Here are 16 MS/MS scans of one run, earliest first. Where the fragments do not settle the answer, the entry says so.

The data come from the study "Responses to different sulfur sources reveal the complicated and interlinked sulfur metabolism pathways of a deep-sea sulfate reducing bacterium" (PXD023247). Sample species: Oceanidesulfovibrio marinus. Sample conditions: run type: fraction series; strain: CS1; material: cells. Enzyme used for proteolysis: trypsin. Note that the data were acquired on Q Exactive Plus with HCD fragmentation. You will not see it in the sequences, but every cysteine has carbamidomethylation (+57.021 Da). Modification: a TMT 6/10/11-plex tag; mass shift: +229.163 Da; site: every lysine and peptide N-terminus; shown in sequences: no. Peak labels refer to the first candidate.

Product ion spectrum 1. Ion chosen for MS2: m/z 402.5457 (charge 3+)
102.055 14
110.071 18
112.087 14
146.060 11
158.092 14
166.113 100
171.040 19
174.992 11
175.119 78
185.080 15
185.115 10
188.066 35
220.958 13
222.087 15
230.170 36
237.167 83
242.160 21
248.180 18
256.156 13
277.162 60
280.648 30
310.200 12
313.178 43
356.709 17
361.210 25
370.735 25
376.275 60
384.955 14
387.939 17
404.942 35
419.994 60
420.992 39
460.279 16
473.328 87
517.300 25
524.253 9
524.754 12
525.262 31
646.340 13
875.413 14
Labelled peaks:
y1 +R: 175.119
y3 +RW: 517.300
y6 +EDN: 875.413
y1-NH3: 158.092
immonium E: 102.055
immonium R-NH3: 112.087
intact tag: 230.170
Candidates, best first:
1) TEDNRWR - very low, 30%

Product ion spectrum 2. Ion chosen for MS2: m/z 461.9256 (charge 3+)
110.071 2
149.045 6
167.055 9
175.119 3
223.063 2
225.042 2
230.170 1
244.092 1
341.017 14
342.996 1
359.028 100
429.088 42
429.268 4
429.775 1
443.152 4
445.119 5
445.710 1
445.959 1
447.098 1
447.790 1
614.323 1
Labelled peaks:
y1 +R: 175.119
intact tag: 230.170
Candidates, best first:
1) NKDEYTR - low, 40%

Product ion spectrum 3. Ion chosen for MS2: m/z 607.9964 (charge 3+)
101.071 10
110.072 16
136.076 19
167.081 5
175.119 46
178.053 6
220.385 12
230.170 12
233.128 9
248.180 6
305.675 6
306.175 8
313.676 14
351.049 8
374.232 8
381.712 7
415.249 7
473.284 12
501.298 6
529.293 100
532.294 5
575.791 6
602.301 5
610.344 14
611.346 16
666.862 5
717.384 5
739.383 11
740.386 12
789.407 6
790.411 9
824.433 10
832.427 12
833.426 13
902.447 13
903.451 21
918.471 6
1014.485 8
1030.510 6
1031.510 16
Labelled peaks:
y1 +R: 175.119
b2^2 +KC: 374.232
b7^2: 666.862
b8^2 +T: 717.384
b10^2 +VD: 824.433
immonium Q: 101.071
intact tag: 230.170
Candidates, best first:
1) KCPSQCITVDR - low, 60%
Probably mixed in: AGGNPYQYEHANIR, 3+, precursor 606.98. Ions: b3 415.249, y4 473.284, b4 529.293, y5 610.344, y6 739.383, b6 789.407, y7 902.447, y8 1030.510

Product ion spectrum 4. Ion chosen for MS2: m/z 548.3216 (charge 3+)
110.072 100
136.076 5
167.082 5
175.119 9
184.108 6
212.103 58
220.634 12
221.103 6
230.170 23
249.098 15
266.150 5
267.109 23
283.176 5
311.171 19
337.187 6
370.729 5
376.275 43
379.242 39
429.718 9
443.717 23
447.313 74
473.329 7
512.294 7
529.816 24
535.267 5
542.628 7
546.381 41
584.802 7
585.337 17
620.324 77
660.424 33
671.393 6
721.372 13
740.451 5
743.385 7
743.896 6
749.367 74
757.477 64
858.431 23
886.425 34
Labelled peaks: no ion series assigned
Candidates, best first: no confident match

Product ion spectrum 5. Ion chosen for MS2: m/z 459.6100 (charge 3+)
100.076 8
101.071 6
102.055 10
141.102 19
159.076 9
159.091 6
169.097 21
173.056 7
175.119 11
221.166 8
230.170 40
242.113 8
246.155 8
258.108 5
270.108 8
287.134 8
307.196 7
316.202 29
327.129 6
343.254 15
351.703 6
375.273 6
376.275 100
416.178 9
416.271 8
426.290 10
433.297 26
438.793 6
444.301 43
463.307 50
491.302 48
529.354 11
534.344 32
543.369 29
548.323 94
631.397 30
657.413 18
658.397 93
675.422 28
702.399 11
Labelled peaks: no ion series assigned
Candidates, best first: not identified

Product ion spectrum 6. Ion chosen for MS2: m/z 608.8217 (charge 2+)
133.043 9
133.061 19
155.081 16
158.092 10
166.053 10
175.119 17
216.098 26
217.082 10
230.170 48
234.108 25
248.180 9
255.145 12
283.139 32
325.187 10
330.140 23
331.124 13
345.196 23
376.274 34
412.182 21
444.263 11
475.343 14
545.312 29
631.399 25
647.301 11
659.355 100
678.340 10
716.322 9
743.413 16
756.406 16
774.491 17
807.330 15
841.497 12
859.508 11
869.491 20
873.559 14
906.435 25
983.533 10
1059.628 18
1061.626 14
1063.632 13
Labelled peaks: no ion series assigned
Candidates, best first: no peptide assigned

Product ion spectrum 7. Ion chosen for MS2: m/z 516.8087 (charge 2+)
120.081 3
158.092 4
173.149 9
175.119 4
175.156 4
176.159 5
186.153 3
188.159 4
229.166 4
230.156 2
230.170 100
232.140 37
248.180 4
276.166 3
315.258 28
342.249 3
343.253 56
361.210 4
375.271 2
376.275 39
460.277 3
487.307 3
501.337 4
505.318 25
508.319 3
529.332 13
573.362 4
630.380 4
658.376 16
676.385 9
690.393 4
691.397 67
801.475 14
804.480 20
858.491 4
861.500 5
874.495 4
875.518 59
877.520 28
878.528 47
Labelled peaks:
y1 +R: 175.119
y2 +G: 232.140
b1 +M: 361.210
b2 +V: 460.277
b3 +I: 573.362
b5 +LD: 801.475
b6 +G: 858.491
y1-NH3: 158.092
intact tag: 230.170
Candidates, best first:
1) MVILDGR - very low, 35%
2) MVLLDGR - very low, 35%
Mass alone cannot separate the I and L versions.

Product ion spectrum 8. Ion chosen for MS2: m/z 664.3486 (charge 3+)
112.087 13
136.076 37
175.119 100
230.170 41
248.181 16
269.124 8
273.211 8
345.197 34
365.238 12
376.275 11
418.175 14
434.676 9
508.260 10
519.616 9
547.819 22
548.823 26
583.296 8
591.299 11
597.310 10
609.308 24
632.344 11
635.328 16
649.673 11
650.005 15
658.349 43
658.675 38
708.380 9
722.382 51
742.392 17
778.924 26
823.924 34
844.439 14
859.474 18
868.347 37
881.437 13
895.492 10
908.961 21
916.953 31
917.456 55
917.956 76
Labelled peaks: no ion series assigned
Candidates, best first: not identified

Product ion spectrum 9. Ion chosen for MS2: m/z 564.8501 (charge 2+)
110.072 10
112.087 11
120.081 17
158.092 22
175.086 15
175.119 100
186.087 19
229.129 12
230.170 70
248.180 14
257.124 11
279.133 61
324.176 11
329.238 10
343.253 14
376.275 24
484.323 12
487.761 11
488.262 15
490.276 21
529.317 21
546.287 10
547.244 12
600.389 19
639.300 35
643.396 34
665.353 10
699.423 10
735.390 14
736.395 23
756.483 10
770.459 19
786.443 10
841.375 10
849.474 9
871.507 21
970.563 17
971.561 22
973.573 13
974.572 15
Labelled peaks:
y1 +R: 175.119
y8: 786.443
b1 +L: 343.253
b3 +AD: 529.317
b5 +AV: 699.423
b6 +A: 770.459
y1-NH3: 158.092
y2-NH3: 229.129
immonium R-NH3: 112.087
intact tag: 230.170
Candidates, best first:
1) LADAVALAR - fairly high, 85%
Modifications: only the fixed ones; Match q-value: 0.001

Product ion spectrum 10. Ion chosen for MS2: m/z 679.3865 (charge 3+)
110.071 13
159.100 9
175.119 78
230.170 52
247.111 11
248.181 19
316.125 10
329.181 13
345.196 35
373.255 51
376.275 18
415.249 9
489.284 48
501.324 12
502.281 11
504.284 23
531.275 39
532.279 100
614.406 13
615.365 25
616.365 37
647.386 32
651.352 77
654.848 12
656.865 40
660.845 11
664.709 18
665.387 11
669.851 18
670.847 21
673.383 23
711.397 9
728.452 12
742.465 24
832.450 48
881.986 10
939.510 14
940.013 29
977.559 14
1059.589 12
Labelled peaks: no ion series assigned
Candidates, best first: no peptide assigned

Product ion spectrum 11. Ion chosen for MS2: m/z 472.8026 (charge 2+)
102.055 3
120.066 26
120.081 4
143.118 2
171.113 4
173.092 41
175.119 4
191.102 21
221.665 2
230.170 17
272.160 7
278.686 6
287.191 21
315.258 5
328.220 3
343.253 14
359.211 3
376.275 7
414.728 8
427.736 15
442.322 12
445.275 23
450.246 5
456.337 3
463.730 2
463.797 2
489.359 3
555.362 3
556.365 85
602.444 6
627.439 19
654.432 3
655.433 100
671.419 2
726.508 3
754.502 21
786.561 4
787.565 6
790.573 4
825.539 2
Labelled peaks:
y1 +T: 120.066
y2 +A: 191.102
b1 +L: 343.253
b2 +V: 442.322
b3 +N: 556.365
b4 +V: 655.433
b5 +V: 754.502
b6 +A: 825.539
y1-H2O: 102.055
y2-H2O: 173.092
y3-H2O: 272.160
a1: 315.258
a4: 627.439
a5: 726.508
parent-H2O^2: 463.797
int. VA-CO: 143.118
int. VA: 171.113
intact tag: 230.170
Candidates, best first:
1) LVNVVAT - fairly high, 90%
Modifications: only the fixed ones; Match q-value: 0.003

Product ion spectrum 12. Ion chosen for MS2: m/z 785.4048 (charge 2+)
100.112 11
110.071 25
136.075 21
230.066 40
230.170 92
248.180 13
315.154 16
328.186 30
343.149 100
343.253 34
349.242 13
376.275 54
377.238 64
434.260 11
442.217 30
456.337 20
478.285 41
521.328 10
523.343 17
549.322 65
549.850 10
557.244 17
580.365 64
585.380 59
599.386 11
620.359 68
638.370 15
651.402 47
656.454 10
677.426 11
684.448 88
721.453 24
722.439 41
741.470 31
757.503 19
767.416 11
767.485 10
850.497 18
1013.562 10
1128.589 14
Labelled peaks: no ion series assigned
Candidates, best first: unknown

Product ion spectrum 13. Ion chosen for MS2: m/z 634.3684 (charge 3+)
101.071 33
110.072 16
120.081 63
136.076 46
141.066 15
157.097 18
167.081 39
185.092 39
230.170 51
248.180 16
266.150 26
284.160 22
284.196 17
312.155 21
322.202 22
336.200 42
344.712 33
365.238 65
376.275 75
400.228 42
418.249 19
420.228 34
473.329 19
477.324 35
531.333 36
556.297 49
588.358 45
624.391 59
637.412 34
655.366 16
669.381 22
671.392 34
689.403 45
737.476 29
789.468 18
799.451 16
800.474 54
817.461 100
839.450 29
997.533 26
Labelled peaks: no ion series assigned
Candidates, best first: unidentified

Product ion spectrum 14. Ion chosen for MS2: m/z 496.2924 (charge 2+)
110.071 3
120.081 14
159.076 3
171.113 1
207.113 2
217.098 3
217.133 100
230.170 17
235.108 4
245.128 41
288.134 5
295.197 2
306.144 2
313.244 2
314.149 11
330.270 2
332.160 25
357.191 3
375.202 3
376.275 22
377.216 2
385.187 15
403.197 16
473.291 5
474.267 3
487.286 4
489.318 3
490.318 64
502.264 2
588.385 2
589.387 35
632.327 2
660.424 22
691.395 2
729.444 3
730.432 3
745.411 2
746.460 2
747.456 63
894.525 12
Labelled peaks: no ion series assigned
Candidates, best first: no confident match

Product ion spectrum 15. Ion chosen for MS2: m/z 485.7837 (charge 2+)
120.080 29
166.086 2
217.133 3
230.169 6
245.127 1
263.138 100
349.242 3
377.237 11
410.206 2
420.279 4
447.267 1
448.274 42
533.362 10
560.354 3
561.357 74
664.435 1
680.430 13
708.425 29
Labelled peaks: no ion series assigned
Candidates, best first: no reliable match

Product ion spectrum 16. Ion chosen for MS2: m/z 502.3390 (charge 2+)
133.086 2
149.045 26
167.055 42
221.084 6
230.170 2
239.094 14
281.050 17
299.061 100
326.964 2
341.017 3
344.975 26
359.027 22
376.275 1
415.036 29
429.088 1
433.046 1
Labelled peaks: no ion series assigned
Candidates, best first: unidentified